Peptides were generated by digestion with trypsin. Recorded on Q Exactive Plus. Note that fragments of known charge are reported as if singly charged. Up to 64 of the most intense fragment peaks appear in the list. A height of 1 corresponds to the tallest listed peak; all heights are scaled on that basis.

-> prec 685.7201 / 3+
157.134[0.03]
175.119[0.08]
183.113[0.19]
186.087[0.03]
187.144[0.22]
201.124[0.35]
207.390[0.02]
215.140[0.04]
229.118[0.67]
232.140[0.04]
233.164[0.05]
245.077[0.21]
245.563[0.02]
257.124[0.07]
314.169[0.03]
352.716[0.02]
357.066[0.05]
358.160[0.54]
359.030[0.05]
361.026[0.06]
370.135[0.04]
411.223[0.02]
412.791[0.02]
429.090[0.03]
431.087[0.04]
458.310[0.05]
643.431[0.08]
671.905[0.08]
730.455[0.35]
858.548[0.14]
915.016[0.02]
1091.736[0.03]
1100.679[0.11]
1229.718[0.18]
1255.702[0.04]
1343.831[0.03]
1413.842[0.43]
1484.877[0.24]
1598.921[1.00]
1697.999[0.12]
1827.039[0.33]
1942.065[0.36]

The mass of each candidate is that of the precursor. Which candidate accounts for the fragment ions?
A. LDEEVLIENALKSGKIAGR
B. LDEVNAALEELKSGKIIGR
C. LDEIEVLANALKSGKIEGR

B (LDEVNAALEELKSGKIIGR). Matches (b and y ions) = 7 for A, 17 for B and 7 for C.

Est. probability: 99%
What each peak is: {"y1": 175.119, "int NA": 186.087, "a2": 201.124, "b2": 229.118, "y2": 232.140, "int DE": 245.077, "int NAA": 257.124, "int ALE": 314.169, "b3": 358.160, "y4": 458.310, "y6": 643.431, "y12^2": 671.905, "y7": 730.455, "y8": 858.548, "y10": 1100.679, "y11": 1229.718, "y13": 1413.842, "y14": 1484.877, "y15": 1598.921, "y16": 1697.999, "y17": 1827.039, "y18": 1942.065}